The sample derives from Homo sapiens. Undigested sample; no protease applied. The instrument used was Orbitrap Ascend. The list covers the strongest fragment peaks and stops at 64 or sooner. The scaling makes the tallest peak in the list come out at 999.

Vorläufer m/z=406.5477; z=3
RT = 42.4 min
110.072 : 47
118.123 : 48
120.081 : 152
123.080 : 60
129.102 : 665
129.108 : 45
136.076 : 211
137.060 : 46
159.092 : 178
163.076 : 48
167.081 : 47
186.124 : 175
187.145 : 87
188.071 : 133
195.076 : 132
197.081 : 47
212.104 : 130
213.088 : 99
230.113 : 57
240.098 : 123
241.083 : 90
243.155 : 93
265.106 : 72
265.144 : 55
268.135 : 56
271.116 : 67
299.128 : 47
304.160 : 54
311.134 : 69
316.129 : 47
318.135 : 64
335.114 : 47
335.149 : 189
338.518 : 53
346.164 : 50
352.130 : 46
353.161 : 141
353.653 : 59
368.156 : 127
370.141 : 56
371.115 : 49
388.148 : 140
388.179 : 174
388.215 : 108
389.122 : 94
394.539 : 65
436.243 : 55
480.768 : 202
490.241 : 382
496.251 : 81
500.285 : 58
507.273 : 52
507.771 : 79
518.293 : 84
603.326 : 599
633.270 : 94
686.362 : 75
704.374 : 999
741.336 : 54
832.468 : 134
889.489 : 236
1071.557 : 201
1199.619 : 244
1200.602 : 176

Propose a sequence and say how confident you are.
QEAGKTIREW, very strong

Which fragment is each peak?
{"159.092": "immonium W", "186.124": "internal GK", "230.113": "a2", "240.098": "b2-H2O", "241.083": "b2-NH3", "311.134": "b3-H2O", "316.129": "y2-H2O", "368.156": "b4-H2O", "436.243": "y7-H2O^2+", "480.768": "y8^2+", "490.241": "y3", "496.251": "b5-H2O", "500.285": "internal TIRE", "507.273": "b9^2+", "603.326": "y4", "686.362": "y5-H2O", "704.374": "y5", "832.468": "y6", "889.489": "y7", "1071.557": "y9-H2O"}